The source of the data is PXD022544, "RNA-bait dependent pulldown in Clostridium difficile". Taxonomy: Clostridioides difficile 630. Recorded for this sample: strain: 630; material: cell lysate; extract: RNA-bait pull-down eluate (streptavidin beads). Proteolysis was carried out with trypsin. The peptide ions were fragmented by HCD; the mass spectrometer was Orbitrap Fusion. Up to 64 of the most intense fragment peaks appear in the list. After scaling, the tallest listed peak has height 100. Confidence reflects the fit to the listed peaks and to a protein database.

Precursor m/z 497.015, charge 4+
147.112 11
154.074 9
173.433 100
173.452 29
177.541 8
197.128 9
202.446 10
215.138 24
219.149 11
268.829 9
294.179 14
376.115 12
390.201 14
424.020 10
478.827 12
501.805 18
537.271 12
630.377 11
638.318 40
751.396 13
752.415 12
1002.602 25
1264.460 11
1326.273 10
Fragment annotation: 147.112 = y1 +K, 294.179 = y2 +F, 197.128 = y3++ +V, 1002.602 = y9, 501.805 = y9++, 630.377 = y11++ +KE
Match: NSDYFVKEPGLDKVVFK
How sure: 90%
Alternatives: none found
Chemical formula: C93H141N21O27
Explained intensity: 20%
Backbone bonds with an ion: 5 of 16
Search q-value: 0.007
Source protein: ABC-type transport system, oligopeptide-family extracellular solute-binding protein (oppA, Q18A51)
Protein positions: 210-226
Observed mass: 1984.031 Da
Order taken from the database: N1-V6, K7-E8, P9-V14
Probably mixed in: ELITFGADK/2 at m/z 497.27, with 390.201 = y4, 537.271 = y5, 638.318 = y6, 751.396 = y7